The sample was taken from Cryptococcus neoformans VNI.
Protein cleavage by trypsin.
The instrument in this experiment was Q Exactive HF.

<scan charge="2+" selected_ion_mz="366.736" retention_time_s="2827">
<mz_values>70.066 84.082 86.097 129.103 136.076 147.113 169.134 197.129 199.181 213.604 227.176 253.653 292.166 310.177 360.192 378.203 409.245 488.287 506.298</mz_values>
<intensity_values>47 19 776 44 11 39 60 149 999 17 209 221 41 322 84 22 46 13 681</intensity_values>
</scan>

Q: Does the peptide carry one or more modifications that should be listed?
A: No modification to report.

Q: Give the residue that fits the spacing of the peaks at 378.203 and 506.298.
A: The gap equals 128.095 and corresponds to lysine (K), which has a residue mass of 128.095.

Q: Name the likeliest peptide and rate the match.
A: {"LIKGSSK": "fairly high, 90%"}

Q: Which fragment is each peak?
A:
ion	m/z
y1	147.113
y4	378.203
y5	506.298
y5++	253.653
b2	227.176
y1-H2O	129.103
y4-H2O	360.192
y5-H2O	488.287
a2	199.181
immonium K-NH3	84.082
immonium L/I	86.097

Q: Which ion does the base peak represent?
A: The signal at m/z 199.181 is annotated a2: the first 2 residues (LI), charge 1+, minus CO.

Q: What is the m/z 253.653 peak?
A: The ion y5++ accounts for m/z 253.653: the last 5 residues (KGSSK), charge 2+.

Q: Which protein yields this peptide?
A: non-specific serine/threonine protein kinase (CNAG_00745, J9VMH6), residues 422 to 428.

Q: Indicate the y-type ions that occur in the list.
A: y1, y4 and y5.